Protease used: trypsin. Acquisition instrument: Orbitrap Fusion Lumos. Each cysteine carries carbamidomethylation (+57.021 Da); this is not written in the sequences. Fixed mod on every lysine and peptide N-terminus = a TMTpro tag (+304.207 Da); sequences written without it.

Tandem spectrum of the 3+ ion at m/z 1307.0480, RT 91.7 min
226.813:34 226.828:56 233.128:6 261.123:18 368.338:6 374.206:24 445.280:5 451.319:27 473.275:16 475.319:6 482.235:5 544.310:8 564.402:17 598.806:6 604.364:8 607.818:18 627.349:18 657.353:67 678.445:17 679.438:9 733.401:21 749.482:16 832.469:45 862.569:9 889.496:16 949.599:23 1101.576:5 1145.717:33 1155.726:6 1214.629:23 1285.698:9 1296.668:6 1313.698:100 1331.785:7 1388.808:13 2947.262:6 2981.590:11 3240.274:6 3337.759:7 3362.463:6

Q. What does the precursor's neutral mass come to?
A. From (m/z − 1.00728) × 3 we get 3918.122 Da.

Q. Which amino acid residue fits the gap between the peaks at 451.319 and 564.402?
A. The residue mass of leucine or isoleucine (L/I) is 113.084, which matches the gap of 113.083.

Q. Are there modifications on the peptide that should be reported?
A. Yes, as follows: deamidation on Q25.

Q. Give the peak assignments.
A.
mz,ion
451.32,y1
564.40,y2
678.45,y3
749.48,y4
862.57,y5
949.60,y6
1145.72,y8
1331.79,y10
1388.81,y11
475.32,b2
604.36,b3
733.40,b4
832.47,b5
889.50,b6
1214.63,b9
1313.70,b10
1296.67,b10-NH3
1285.70,a10
233.13,internal PY-CO
261.12,internal PY
374.21,internal PYI
473.28,internal VPYI
544.31,internal PYIVA

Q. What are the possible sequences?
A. GIEEVGPNNVPYIVATITSNSAGGQ[+0.9840]PVSLANLK
Confidence: 95%